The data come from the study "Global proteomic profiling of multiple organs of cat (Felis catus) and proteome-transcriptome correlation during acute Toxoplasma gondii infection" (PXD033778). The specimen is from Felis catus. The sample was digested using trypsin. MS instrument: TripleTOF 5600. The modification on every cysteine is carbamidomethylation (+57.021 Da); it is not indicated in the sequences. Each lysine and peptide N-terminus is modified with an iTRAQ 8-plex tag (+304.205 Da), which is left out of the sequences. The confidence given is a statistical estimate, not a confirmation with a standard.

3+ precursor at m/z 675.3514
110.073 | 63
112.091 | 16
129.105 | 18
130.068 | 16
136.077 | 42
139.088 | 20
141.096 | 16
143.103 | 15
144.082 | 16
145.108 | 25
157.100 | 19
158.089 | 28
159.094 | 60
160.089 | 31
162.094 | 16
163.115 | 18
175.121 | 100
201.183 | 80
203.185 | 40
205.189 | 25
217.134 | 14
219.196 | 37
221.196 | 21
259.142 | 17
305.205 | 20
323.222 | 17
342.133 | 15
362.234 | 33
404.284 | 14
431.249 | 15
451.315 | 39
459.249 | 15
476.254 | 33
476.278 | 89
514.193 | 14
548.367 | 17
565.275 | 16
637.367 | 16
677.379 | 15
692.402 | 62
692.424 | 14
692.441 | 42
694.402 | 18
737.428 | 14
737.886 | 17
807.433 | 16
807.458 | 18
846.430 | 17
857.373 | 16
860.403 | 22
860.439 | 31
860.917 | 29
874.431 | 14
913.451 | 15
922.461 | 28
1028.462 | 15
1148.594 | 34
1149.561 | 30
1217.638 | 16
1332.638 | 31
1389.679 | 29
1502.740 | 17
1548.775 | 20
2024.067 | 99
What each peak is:
- y1-NH3, 158.089
- y1, 175.121
- y2-NH3, 259.142
- b1, 362.234
- b2-NH3, 459.249
- b2, 476.278
- y6, 692.402
- y7, 807.433
- y8, 922.461
- b8, 1217.638
- b9, 1332.638
- b10, 1389.679
- b11, 1502.740
- y13, 1548.775
Peptide call: GNPFRPEDDGIFVTR, probability 99%
PTMs: only the fixed ones
Chemical formula: C83[13C]7H138N25[15N]O27
Precursor error: -5.2 ppm
Intensity explained: 28%
Order not shown by the fragments: P3-E7, F12-T14